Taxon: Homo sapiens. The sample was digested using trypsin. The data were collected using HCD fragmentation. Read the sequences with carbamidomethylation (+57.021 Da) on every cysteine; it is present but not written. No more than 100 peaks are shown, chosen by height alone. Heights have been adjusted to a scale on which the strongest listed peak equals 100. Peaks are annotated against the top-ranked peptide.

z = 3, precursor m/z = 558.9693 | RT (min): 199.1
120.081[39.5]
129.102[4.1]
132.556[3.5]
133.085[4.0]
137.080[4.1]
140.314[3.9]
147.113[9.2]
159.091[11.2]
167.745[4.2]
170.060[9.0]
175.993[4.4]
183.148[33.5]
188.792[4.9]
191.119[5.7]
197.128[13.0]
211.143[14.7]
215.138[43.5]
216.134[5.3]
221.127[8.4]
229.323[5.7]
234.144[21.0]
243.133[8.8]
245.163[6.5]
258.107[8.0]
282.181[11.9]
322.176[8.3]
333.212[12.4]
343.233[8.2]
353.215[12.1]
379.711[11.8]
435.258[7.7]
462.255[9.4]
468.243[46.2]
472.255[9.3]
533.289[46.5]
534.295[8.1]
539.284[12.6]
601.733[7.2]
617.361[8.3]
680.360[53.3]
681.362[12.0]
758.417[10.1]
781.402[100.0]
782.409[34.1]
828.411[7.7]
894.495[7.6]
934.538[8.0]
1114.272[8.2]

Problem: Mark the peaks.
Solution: 147.113 y1 +K; 234.144 y2 +S; 333.212 y3 +V; 462.255 y4 +E; 533.289 y5 +A; 680.360 y6 +F; 243.133 b2 +EL; 781.402 b8; 894.495 b9 +L; 129.102 y1-H2O; 216.134 y2-H2O; 322.176 b3-H2O; 435.258 b4-H2O; 215.138 a2; 183.148 int LP-CO; 211.143 int LP; 258.107 int AAD; 282.181 int PLA; 353.215 int PLAA; 468.243 int PLAAD; 539.284 int PLAADA; 120.081 immonium F; 534.295 y5 isotope; 681.362 y6 isotope; 782.409 b8 isotope

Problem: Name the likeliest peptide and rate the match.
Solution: ELPLAADALTFAEVSK, near certain

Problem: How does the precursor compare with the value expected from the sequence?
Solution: The error is -0.9 ppm relative to the theoretical m/z of 558.9698.